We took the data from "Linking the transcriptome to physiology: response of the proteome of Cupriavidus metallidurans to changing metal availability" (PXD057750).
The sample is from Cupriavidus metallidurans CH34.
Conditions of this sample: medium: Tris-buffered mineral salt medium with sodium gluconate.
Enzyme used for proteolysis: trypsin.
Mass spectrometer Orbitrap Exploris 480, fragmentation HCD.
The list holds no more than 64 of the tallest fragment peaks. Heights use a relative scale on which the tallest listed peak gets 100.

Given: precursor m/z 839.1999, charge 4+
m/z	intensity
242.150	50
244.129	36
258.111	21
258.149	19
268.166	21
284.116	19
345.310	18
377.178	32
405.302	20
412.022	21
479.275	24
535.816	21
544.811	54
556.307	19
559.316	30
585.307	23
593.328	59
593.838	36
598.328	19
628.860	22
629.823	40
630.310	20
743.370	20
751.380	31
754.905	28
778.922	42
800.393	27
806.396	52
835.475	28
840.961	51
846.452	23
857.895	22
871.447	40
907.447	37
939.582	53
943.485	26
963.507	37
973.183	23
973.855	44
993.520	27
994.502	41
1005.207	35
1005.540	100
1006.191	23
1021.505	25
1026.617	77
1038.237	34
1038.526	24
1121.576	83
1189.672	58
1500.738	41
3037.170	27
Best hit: TAAPPPGREPLLIDLALQGGGAHGAFTWGVLDR
Confidence: probable
Close rivals: none
PTMs: none | Molecular formula: C152H237N43O43 | Theoretical neutral mass: 3352.7680 Da | Precursor mass error: +0.7 ppm | Explained intensity: 30% | Backbone bonds with an ion: 10 of 32 | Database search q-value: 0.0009 | Source protein: Esterase of the alpha-beta hydrolase superfamily, Patatin-like phospholipase domain protein (Rmet_4690, Q1LE74) | Organism: Cupriavidus metallidurans
Labelled peaks:
y_29+++ isotope: 1005.540
y_10: 1121.576
y_16-NH3++: 806.396
y_15: 1500.738
y_17++: 871.447
y_11++: 629.823
y_19++: 963.507
b_3: 244.129
y_29+++: 1005.207
y_5: 559.316
y_8: 993.520
y_7: 846.452